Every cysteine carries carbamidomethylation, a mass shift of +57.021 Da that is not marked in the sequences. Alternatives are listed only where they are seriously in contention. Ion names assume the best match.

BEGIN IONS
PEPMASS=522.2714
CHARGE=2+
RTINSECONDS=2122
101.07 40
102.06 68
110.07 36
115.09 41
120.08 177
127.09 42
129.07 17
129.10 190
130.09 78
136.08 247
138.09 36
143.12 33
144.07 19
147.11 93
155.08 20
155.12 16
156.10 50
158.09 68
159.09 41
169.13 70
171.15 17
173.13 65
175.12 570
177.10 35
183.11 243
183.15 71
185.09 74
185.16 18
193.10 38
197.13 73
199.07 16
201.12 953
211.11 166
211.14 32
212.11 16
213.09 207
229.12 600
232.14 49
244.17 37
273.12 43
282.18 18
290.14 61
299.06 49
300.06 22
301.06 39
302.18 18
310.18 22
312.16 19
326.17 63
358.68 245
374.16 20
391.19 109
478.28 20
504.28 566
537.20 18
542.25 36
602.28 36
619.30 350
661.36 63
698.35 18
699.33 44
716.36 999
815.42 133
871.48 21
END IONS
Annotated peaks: y6 716.36; a2 201.12; b2 229.12; y1 175.12; y4 504.28; y5 619.30; y6²⁺ 358.68; internal PD 213.09; b2-H2O 211.11; y7 815.42; y3 391.19; internal PD-CO 185.09; internal VP 197.13; internal VP-CO 169.13; y1-NH3 158.09; a1 102.06; internal PDL 326.17; y2 290.14; y6-NH3 699.33; y2-NH3 273.12; y5-NH3 602.28; internal PDLTD 542.25; b3-H2O 310.18; y3-NH3 374.16; internal VPD 312.16; y6-H2O 698.35
Best hit: EVVPDLTDR
How sure: 99%
Chemical formula: C44H74N12O17 | Precursor error: -1.2 ppm | Source protein: Uncharacterized protein (PTTT1_LOCUS31259, A0A8J9SQ49) | Protein positions: 244-252 | Protein's organism: Phaeodactylum tricornutum | Measured neutral mass: 1042.528 Da | Stretches of unproven order: E1-V2

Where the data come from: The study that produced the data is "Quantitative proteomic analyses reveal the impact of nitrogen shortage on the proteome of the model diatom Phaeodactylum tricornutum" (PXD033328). The biological source of the sample is Phaeodactylum tricornutum. Sample conditions: strain: Pt1 CCMP2561; material: cells; time: 7 days. The enzyme used for digestion was trypsin. Acquisition details: instrument Q Exactive HF, fragmentation HCD.